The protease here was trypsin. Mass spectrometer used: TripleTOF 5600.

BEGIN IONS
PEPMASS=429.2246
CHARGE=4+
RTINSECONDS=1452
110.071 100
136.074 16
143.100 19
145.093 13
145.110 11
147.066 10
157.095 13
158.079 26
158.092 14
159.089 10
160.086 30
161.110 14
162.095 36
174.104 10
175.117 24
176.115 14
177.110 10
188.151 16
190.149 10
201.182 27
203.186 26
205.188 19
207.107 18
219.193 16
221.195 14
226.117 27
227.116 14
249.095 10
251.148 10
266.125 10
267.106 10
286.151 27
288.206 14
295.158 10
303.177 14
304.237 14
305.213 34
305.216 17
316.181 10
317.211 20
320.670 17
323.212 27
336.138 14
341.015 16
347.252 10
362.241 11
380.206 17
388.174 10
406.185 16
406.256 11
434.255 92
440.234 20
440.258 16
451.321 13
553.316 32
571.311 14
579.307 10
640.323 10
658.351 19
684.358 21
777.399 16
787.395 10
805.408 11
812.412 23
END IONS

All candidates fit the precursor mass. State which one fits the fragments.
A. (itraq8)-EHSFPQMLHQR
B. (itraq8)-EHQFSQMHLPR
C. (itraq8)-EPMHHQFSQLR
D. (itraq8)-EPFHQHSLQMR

Selected: A, (itraq8)-EHSFPQMLHQR. b and y ions matched: 10 for A, 3 for B, 3 for C and 2 for D.

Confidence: 99%
Peaks accounted for: 110.07 (H immonium); 158.09 (y1-NH3); 175.12 (y1); 286.15 (y2-NH3); 303.18 (y2); 305.21 (whole tag); 320.67 (b3-H2O++); 406.26 (a1); 434.26 (b1); 440.23 (y3); 553.32 (y4); 571.31 (b2); 640.32 (b3-H2O); 658.35 (b3); 684.36 (y5); 787.40 (b4-H2O); 805.41 (b4); 812.41 (y6)